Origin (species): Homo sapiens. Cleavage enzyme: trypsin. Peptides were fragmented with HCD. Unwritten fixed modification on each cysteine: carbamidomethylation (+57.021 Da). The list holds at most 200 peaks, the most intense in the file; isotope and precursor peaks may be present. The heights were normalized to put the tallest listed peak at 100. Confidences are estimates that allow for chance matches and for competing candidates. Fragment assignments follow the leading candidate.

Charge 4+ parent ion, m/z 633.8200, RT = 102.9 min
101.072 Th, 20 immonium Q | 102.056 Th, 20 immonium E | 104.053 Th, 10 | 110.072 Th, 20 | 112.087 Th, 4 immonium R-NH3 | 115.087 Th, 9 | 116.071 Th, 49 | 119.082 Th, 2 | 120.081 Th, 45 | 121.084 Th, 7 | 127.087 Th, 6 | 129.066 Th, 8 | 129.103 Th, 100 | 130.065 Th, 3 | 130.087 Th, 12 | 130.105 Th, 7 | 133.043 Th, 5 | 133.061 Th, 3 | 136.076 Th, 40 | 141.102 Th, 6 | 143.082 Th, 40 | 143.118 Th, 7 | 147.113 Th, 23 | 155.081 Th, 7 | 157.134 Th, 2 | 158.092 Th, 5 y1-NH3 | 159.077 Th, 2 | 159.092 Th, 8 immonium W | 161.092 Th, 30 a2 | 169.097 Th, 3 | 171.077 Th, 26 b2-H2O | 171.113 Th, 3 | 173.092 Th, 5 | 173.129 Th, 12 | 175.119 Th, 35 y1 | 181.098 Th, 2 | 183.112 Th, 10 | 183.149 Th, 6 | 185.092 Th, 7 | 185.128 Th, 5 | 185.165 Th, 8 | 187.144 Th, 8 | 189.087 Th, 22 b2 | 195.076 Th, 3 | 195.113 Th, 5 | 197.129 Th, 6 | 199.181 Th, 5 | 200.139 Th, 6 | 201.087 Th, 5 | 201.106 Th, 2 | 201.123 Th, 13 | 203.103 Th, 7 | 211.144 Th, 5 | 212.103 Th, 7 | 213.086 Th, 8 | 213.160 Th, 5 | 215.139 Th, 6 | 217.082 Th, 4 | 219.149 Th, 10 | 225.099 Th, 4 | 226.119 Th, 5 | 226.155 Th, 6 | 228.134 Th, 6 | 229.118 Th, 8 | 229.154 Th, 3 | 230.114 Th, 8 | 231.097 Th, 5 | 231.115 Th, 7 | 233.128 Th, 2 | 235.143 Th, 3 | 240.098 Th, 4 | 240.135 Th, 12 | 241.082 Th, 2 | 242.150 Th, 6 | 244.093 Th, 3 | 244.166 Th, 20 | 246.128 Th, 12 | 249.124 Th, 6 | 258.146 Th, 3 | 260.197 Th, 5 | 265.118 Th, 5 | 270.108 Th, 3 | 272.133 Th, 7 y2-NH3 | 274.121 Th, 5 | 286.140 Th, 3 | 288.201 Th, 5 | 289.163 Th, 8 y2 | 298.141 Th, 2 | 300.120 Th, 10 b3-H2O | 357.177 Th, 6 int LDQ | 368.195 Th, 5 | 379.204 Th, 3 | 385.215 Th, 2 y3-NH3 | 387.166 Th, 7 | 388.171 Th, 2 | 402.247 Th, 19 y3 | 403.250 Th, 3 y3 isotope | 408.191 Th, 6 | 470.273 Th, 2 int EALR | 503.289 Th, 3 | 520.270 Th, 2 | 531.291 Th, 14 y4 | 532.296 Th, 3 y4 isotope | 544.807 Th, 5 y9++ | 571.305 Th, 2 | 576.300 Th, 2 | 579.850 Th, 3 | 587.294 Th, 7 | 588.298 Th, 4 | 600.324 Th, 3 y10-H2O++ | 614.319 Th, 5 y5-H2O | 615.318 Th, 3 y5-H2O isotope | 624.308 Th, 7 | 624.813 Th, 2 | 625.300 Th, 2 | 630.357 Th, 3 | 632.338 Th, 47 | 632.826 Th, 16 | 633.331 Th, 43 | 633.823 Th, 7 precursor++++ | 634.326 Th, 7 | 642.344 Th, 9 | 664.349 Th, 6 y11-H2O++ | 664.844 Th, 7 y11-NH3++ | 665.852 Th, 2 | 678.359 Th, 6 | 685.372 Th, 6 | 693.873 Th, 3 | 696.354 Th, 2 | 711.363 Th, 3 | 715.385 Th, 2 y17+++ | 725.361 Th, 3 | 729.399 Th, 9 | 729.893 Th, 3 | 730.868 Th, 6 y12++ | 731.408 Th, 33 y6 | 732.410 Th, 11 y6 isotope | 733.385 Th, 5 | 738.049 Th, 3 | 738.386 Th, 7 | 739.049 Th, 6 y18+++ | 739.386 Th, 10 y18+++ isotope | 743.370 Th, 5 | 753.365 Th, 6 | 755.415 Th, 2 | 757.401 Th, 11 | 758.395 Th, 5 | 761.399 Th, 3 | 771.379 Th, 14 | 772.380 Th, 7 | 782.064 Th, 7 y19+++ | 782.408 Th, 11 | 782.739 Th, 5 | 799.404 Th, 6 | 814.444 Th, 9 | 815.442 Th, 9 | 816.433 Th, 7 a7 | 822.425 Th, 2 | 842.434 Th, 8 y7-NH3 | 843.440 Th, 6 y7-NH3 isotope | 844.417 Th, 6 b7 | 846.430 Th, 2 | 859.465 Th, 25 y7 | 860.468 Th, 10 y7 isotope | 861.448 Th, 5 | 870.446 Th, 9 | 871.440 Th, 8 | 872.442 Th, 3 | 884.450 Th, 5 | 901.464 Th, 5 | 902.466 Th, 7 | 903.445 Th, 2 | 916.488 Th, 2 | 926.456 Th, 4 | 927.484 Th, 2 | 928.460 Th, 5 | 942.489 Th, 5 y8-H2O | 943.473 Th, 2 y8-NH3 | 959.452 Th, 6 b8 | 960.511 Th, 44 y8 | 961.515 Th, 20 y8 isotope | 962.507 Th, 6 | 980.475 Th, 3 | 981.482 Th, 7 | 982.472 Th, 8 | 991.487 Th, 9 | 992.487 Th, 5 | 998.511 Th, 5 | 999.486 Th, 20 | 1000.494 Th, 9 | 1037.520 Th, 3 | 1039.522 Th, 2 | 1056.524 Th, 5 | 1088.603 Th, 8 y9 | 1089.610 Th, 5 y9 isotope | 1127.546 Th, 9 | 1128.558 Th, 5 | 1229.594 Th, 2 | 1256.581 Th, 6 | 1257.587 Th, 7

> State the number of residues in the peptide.
It has 21 residues.

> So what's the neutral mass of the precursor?
With 1.00728 as the proton mass, (m/z − 1.00728) × 4 = 2531.251 Da.

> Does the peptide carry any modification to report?
No.

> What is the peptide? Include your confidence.
STEALRWDLDQEKTQVTELNR
How sure: 0.99

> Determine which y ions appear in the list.
y1, y2, y3, y4, y6, y7, y8, y9, y12, y17, y18 and y19.

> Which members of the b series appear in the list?
b2, b7 and b8.

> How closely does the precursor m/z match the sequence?
Compared with the calculated m/z (633.8227), the error amounts to -4.2 ppm.

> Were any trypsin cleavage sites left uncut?
Number missed: 2, directly after R6 and K13.